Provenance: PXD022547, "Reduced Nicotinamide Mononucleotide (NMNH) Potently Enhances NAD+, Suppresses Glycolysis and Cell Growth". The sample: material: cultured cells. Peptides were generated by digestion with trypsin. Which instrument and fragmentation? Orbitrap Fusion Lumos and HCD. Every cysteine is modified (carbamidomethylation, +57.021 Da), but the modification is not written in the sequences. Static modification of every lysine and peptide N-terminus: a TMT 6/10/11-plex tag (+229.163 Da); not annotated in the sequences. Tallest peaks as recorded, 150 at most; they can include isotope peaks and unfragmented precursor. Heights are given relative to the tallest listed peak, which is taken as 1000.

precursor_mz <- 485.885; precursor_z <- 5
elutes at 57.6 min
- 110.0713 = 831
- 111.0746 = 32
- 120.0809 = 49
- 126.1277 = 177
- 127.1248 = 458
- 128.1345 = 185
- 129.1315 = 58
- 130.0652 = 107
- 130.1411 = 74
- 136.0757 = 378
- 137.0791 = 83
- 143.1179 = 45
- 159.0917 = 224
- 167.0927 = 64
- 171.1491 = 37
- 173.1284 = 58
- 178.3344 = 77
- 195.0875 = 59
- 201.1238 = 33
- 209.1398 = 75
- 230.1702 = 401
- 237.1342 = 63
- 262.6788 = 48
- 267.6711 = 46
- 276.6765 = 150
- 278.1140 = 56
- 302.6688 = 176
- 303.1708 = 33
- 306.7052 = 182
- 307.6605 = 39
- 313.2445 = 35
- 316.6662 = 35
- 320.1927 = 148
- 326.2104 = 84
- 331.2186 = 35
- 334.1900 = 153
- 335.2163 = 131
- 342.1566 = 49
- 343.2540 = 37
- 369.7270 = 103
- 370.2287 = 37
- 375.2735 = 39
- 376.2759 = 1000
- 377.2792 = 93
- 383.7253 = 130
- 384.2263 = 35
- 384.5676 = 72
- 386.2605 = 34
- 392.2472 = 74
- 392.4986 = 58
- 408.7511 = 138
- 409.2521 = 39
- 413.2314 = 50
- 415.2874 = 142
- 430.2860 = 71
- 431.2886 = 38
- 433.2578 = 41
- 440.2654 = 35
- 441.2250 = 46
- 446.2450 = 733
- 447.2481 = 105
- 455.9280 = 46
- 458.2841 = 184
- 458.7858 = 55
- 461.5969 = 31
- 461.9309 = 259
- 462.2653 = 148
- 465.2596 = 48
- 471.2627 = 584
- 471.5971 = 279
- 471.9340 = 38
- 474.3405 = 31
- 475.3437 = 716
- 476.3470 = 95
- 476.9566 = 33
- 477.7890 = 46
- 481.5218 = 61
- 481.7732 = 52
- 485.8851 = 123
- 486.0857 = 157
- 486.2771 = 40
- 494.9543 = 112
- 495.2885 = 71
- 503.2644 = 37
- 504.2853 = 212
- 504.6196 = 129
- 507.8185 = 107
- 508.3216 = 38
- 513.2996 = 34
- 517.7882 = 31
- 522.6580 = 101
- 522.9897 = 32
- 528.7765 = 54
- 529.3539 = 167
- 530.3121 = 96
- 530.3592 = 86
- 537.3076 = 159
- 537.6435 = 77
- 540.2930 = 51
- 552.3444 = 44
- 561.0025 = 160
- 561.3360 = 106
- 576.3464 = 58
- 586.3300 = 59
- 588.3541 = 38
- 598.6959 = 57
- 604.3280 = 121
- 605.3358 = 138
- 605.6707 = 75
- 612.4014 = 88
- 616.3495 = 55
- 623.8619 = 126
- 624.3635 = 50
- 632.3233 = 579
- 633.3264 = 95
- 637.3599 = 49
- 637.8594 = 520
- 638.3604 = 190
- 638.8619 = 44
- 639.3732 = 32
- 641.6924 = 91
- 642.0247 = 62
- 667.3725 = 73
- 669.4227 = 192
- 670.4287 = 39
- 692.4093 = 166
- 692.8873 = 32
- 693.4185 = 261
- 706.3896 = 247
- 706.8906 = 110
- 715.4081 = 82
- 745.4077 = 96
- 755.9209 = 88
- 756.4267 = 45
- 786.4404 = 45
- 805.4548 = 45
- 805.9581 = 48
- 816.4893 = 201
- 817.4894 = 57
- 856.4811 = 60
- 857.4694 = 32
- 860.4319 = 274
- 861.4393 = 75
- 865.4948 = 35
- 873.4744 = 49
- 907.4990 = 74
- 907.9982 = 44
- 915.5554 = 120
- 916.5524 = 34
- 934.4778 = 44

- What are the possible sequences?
  TDWLDGKHVVFGHVK, probability 0.99

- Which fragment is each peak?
  376.2759 y1
475.3437 y2
612.4014 y3
306.7052 y3^2
669.4227 y4
335.2163 y4^2
816.4893 y5
408.7511 y5^2
915.5554 y6
458.2841 y6^2
507.8185 y7^2
576.3464 y8^2
384.5676 y8^3
522.6580 y10^3
561.0025 y11^3
598.6959 y12^3
331.2186 b1
446.2450 b2
632.3233 b3
745.4077 b4
860.4319 b5
637.8594 b7^2
706.3896 b8^2
471.2627 b8^3
755.9209 b9^2
504.2853 b9^3
805.4548 b10^2
537.3076 b10^3
586.3300 b11^3
907.4990 b12^2
605.3358 b12^3
604.3280 a3
485.8851 precursor^5
167.0927 int GH-CO
195.0875 int GH
209.1398 int HV-CO
237.1342 int HV
342.1566 int FGH
415.2874 int GK
441.2250 int VFGH
530.3121 int DGK
552.3444 int GKH
667.3725 int DGKH
110.0713 immonium H
120.0809 immonium F
159.0917 immonium W
230.1702 intact tag
126.1277 reporter ion
127.1248 reporter ion
128.1345 reporter ion
129.1315 reporter ion
130.1411 reporter ion
111.0746 immonium H+i
377.2792 y1+i
409.2521 y5^2+i
447.2481 b2+i
458.7858 y6^2+i
471.5971 b8^3+i
471.9340 b8^3+2i
476.3470 y2+i
486.0857 precursor^5+i
504.6196 b9^3+i
508.3216 y7^2+i
522.9897 y10^3+i
537.6435 b10^3+i
561.3360 y11^3+i
605.6707 b12^3+i
633.3264 b3+i
638.3604 b7^2+i
638.8619 b7^2+2i
670.4287 y4+i
706.8906 b8^2+i
756.4267 b9^2+i
805.9581 b10^2+i
817.4894 y5+i
861.4393 b5+i
907.9982 b12^2+i
916.5524 y6+i

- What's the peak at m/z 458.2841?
  You are looking at y6^2 at m/z 458.2841, which corresponds to the last 6 residues (VFGHVK), charge 2+.

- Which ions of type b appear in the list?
  b1, b2, b3, b4, b5, b7, b8, b9, b10, b11 and b12.